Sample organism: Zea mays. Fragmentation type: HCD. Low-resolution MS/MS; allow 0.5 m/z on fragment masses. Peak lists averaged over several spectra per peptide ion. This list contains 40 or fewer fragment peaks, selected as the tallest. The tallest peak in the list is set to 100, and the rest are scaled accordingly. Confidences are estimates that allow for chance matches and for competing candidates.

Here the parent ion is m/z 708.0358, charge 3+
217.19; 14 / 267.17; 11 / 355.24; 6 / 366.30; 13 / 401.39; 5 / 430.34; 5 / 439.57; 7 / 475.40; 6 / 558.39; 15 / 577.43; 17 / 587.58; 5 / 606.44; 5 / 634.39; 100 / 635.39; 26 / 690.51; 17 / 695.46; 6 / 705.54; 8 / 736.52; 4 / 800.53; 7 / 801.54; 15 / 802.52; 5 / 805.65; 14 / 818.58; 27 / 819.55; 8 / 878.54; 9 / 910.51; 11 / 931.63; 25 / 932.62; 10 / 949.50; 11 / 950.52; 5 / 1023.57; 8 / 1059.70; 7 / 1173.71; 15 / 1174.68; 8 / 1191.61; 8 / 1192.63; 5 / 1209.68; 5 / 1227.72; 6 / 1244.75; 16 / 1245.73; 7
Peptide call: HEGVPNPFANQIQLTSLEK (confidence 99%)
Elemental formula: C94H148N26O30; Order not fixed by the main ion series: H1-E2, G3-N6, T15-K19
Annotation: 267.17 -> b2, 366.30 -> b7^2+, 475.40 -> b9^2+, 577.43 -> y5, 606.44 -> a6, 634.39 -> b6, 635.39 -> b6 M+1, 690.51 -> y6, 800.53 -> y7-H2O, 801.54 -> y7-NH3, 802.52 -> y7-NH3 M+1, 818.58 -> y7, 819.55 -> y7 M+1, 878.54 -> b8, 931.63 -> y8, 932.62 -> y8 M+1, 949.50 -> b9, 950.52 -> b9 M+1, 1059.70 -> y9, 1173.71 -> y10, 1174.68 -> y10 M+1, 1191.61 -> b11, 1192.63 -> b11 M+1, 1227.72 -> y11-NH3, 1244.75 -> y11, 1245.73 -> y11 M+1